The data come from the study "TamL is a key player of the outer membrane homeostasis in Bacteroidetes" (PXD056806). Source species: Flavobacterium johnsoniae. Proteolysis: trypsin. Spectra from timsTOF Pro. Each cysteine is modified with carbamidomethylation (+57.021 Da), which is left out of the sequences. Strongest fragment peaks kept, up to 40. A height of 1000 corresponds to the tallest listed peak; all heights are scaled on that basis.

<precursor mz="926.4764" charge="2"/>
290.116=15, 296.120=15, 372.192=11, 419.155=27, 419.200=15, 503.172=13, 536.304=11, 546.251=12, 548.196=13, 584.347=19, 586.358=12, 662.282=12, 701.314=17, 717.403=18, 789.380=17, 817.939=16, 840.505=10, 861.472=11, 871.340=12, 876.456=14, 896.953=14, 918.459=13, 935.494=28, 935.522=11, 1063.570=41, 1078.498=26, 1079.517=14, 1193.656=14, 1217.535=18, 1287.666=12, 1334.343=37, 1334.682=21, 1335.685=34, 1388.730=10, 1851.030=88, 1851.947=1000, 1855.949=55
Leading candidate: MSAEELKQFQILQMR
Confidence: 0.90
Alternatives: n/a
Molecular formula: C80H134N22O24S2
Explained intensity: 66%
Cleavages seen: 5 of 14
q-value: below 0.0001
Observed mass: 1850.938 Da
Order not shown by the fragments: M1-A3, L6-K7, F9-R15
Peak labels: 1851.95 -> prec, 1063.57 -> y8, 419.16 -> b4, 717.40 -> y11²⁺, 789.38 -> b7, 290.12 -> b3, 548.20 -> b5, 935.52 -> y7